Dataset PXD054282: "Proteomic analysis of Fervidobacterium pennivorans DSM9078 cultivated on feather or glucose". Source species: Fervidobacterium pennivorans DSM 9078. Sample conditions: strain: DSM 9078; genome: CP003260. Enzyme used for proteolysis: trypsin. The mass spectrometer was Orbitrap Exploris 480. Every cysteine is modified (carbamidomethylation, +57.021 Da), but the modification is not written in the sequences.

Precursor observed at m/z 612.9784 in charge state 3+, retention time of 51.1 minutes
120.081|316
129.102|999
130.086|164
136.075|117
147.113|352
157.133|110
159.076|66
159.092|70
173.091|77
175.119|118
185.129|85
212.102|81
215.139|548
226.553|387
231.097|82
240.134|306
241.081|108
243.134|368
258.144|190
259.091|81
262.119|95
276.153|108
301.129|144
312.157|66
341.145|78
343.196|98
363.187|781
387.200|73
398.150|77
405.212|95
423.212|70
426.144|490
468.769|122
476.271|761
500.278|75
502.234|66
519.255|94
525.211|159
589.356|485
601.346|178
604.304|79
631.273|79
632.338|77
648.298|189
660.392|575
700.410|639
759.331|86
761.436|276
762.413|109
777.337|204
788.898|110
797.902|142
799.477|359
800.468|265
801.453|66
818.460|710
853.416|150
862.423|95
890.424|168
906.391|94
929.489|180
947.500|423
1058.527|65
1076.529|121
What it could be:
- IEKFNEEEGTAILSEK [99%]
PTMs: none
Calculated mass: 1835.9153 Da
Precursor error: -1.0 ppm
Matched intensity: 65%
Bond coverage: 12 of 15
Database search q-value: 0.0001
Protein: (E)-4-hydroxy-3-methyl-but-2-enyl pyrophosphate reductase (Ferpe_1885, H9UEJ1)
Neutral mass: 1835.913 Da
Residues whose order the peaks leave open: K3-N5
Interpreted peaks: imm F at 120.08 | y1-H2O+ at 129.10 | y1-NH3+ at 130.09 | y1+ at 147.11 | int. AI-CO at 157.13 | int. GT at 159.08 | y3-H2O++ at 173.09 | int. AI at 185.13 | a2+ at 215.14 | int. EE-CO at 231.10 | int. EE-H2O at 241.08 | b2+ at 243.13 | y2-H2O+ at 258.14 | int. EE at 259.09 | int. FN at 262.12 | y2+ at 276.15 | int. GTAI at 343.20 | y3+ at 363.19 | int. EKF-H2O at 387.20 | int. EKF at 405.21 | y4+ at 476.27 | int. EKFN at 519.26 | y5+ at 589.36 | b5+ at 632.34 | y6+ at 660.39 | y7+ at 761.44 | y14-H2O++ at 788.90 | y14++ at 797.90 | y8+ at 818.46 | y15-H2O++ at 853.42 | y15++ at 862.42 | b7+ at 890.42 | y9-H2O+ at 929.49 | y9+ at 947.50 | y10-H2O+ at 1058.53